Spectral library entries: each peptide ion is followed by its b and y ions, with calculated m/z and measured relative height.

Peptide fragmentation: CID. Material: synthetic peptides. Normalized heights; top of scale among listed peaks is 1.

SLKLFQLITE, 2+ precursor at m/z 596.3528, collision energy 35
#1 "201.1234","0.01" = b2
#2 "249.1081","0.48" = y2
#3 "329.2183","0.06" = b3
#4 "362.1922","0.08" = y3
#5 "415.7604","0.03" = b7++
#6 "442.3024","0.05" = b4
#7 "472.3024","0.08" = b8++
#8 "475.2762","0.15" = y4
#9 "496.2948","0.01" = y8++
#10 "522.8262","0.24" = b9++
#11 "552.8368","0.03" = y9++
#12 "589.3708","0.09" = b5
#13 "603.3348","0.04" = y5
#14 "717.4294","0.21" = b6
#15 "750.4033","0.06" = y6
#16 "830.5134","0.20" = b7
#17 "863.4873","0.08" = y7
#18 "943.5975","1.00" = b8
#19 "991.5823","0.07" = y8
#20 "1044.6451","0.14" = b9

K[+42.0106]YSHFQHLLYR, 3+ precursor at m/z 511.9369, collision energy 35
#1 "175.1190","0.05" = y1
#2 "226.1368","0.01" = y3++
#3 "334.1761","0.13" = b2
#4 "338.1823","0.12" = y2
#5 "351.2083","0.23" = y5++
#6 "353.1714","0.02" = b5++
#7 "415.2376","0.02" = y6++
#8 "417.2007","0.08" = b6++
#9 "421.2082","0.06" = b3
#10 "451.2664","0.67" = y3
#11 "485.7301","0.55" = b7++
#12 "488.7718","0.22" = y7++
#13 "542.2722","0.34" = b8++
#14 "557.3013","0.28" = y8++
#15 "558.2671","0.11" = b4
#16 "564.3504","0.59" = y4
#17 "598.8142","0.10" = b9++
#18 "600.8173","1.00" = y9++
#19 "680.3458","0.07" = b10++
#20 "682.3489","0.33" = y10++
#21 "701.4093","0.25" = y5
#22 "705.3355","0.08" = b5
#23 "829.4679","0.08" = y6
#24 "833.3940","0.24" = b6
#25 "970.4530","0.05" = b7
#26 "976.5363","0.12" = y7

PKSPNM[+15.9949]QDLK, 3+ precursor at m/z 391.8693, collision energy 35
#1 "147.1128","0.07" = y1
#2 "226.1550","0.10" = b2
#3 "260.1969","0.75" = y2
#4 "262.6450","0.03" = b5++
#5 "313.1870","0.03" = b3
#6 "325.6625","0.03" = y5++
#7 "336.1627","0.03" = b6++
#8 "375.2238","0.08" = y3
#9 "382.6840","0.27" = y6++
#10 "400.1920","0.02" = b7++
#11 "410.2398","0.01" = b4
#12 "431.2104","0.03" = y7++
#13 "457.7055","1.00" = b8++
#14 "474.7264","0.06" = y8++
#15 "503.2824","0.07" = y4
#16 "514.2475","0.06" = b9++
#17 "524.2827","0.05" = b5
#18 "538.7739","0.08" = y9++
#19 "650.3178","0.02" = y5
#20 "671.3181","0.01" = b6

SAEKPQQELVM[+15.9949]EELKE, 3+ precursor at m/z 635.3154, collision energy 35
#1 "276.1554","0.22" = y2
#2 "288.1190","0.03" = b3
#3 "385.1956","0.03" = b7++
#4 "389.2395","0.09" = y3
#5 "397.6837","0.04" = y6++
#6 "416.2140","0.08" = b4
#7 "447.2179","0.07" = y7++
#8 "449.7169","0.10" = b8++
#9 "503.7599","0.05" = y8++
#10 "506.2589","0.19" = b9++
#11 "518.2820","0.06" = y4
#12 "555.7931","0.10" = b10++
#13 "568.2812","0.02" = y9++
#14 "641.3253","0.02" = b6
#15 "647.3246","0.10" = y5
#16 "693.8321","0.09" = b12++
#17 "696.3398","0.03" = y11++
#18 "744.8661","0.07" = y12++
#19 "758.3534","0.38" = b13++
#20 "769.3839","0.04" = b7
#21 "794.3600","0.26" = y6
#22 "808.9136","0.07" = y13++
#23 "814.8954","0.68" = b14++
#24 "873.4349","0.26" = y14++
#25 "878.9429","1.00" = b15++
#26 "893.4285","0.20" = y7
#27 "898.4265","0.09" = b8
#28 "908.9535","0.02" = y15++
#29 "1006.5125","0.07" = y8
#30 "1011.5106","0.07" = b9
#31 "1110.5790","0.06" = b10
#32 "1135.5552","0.02" = y9
#33 "1257.6144","0.01" = b11